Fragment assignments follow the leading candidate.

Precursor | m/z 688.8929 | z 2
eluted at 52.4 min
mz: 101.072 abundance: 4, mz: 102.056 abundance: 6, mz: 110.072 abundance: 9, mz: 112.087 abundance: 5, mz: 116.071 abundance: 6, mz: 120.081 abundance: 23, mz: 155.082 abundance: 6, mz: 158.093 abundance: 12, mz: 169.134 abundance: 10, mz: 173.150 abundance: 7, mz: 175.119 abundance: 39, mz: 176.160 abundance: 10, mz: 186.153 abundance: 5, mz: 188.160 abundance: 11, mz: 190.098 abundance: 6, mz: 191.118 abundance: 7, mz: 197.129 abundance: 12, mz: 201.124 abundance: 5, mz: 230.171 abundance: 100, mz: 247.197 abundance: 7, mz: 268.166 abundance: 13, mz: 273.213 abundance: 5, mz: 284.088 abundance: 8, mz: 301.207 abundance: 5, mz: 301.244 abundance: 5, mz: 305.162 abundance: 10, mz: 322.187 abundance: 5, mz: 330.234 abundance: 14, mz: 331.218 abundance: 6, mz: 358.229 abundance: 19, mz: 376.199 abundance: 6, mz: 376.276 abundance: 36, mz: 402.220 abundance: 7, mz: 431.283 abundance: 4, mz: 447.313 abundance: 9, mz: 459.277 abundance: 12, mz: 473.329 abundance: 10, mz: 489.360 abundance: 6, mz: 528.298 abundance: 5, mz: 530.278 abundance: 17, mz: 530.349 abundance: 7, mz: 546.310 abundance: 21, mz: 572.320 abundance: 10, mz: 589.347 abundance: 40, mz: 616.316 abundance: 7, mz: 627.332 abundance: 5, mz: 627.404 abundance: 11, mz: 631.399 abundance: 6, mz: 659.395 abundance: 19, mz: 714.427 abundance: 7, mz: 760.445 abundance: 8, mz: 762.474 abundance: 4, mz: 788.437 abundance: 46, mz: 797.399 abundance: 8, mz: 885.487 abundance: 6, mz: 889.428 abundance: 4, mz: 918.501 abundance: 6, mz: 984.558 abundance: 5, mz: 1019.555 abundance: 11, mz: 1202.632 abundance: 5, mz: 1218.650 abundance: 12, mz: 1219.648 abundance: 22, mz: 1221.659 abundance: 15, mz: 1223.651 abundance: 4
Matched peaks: 175.12 = y1 +R, 322.19 = y2 +F, 589.35 = y5 +PVA, 918.50 = y8 +SLE, 1019.56 = y9 +T, 358.23 = b1 +[TMT6plex]-Q, 459.28 = b2 +T, 546.31 = b3 +S, 659.40 = b4 +L, 788.44 = b5 +E, 885.49 = b6 +P, 984.56 = b7 +V, 158.09 = y1-NH3, 305.16 = y2-NH3, 376.20 = y3-NH3, 572.32 = y5-NH3, 528.30 = b3-H2O, 330.23 = a1, 431.28 = a2, 631.40 = a4, 760.45 = a5, 268.17 = PVA internal, 101.07 = immonium Q, 102.06 = immonium E, 112.09 = immonium R-NH3, 120.08 = immonium F, 230.17 = tag ion
Sequence: [TMT6plex]-QTSLEPVAFR - 0.99
Intensity explained: 58%
Cleavages seen: 9 of 9
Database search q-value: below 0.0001
Species: Mus musculus
Observed mass: 1375.771 Da

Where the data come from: Organism(s): Mus musculus. The protease used was trypsin. MS instrument: Q Exactive HF.